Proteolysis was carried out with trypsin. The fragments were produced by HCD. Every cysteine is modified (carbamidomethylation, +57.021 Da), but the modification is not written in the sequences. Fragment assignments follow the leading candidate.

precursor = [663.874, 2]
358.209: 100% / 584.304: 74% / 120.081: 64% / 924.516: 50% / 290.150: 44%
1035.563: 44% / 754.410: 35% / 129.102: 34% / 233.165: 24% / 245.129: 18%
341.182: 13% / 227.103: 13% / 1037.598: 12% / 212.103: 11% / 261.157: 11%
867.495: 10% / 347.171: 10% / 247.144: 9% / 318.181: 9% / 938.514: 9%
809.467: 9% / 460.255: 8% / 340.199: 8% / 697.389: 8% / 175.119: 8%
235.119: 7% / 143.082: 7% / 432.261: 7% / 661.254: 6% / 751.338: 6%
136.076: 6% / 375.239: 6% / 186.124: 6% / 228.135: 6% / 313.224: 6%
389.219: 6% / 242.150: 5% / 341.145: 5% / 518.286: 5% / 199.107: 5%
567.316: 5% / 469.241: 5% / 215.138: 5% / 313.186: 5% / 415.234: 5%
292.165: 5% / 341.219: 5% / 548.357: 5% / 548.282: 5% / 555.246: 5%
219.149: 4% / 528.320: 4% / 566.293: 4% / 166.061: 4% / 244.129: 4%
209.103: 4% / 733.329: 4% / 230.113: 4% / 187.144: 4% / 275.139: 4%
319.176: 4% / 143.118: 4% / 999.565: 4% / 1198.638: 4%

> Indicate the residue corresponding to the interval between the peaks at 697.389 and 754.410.
Gap 57.021: glycine (G), residue mass 57.021.

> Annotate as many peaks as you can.
261.157  y2 +NK
358.209  y3 +P
584.304  y5 +PE
697.389  y6 +L
754.410  y7 +G
867.495  y8 +I
924.516  y9 +G
1037.598  y10 +I
143.082  b2 +AA
290.150  b3 +F
460.255  b5 +IG
129.102  y1-H2O
244.129  y2-NH3
340.199  y3-H2O
341.182  y3-NH3
469.241  y4-H2O
566.293  y5-H2O
432.261  a5
199.107  int(PE-CO)
212.103  int(PN)
227.103  int(PE)
228.135  int(GIG)
318.181  int(FIG)
341.145  int(EPN)
341.219  int(IGIG)
389.219  int(AFIG)
120.081  imm F

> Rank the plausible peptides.
AAFIGIGLPEPNK (0.99)

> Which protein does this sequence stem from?
Dihydropyrimidine dehydrogenase [NADP(+)] (DPYD, Q12882), residues 278 to 290.

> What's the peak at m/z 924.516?
That's y9 at m/z 924.516, in other words the last 9 residues (GIGLPEPNK), charge 1+.

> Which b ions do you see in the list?
b2, b3 and b5.

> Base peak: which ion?
m/z 358.209: y3, the last 3 residues (PNK), charge 1+.